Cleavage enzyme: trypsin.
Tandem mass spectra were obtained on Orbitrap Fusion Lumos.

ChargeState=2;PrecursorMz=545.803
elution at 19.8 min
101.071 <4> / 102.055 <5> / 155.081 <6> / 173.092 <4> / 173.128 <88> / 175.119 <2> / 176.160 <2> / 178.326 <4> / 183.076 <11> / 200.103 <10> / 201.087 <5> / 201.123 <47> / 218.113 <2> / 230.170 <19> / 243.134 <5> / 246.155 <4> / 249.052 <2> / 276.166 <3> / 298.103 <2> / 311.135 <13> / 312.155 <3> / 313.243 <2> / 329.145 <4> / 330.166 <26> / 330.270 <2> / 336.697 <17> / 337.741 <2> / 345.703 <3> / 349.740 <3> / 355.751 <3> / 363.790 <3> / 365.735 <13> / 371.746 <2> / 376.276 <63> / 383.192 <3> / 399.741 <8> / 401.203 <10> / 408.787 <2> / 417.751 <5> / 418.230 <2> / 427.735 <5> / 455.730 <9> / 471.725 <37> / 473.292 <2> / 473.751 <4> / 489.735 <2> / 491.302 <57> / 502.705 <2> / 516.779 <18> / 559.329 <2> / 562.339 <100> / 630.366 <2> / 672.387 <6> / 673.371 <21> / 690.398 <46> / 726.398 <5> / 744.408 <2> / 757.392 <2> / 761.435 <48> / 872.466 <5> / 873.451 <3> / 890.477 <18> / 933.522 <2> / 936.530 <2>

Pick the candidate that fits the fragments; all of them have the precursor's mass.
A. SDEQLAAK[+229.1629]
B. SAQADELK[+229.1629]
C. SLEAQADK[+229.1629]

Candidate C: SLEAQADK[+229.1629].

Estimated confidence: very high
Fragment annotation:
ion	m/z
y1	376.276
y2	491.302
y3	562.339
y4	690.398
y4++	345.703
y5	761.435
y6	890.477
b2	201.123
b3	330.166
b4	401.203
y2-H2O	473.292
y4-H2O	672.387
y4-NH3	673.371
y4-H2O++	336.697
y5-NH3	744.408
y6-H2O	872.466
y6-NH3	873.451
b3-H2O	312.155
b4-H2O	383.192
a2	173.128
internal EA-CO	173.092
internal EA-H2O	183.076
internal AQ	200.103
internal EA	201.087
internal LE	243.134
internal EAQ-H2O	311.135
internal EAQ	329.145
immonium Q	101.071
immonium E	102.055
cleaved tag	230.170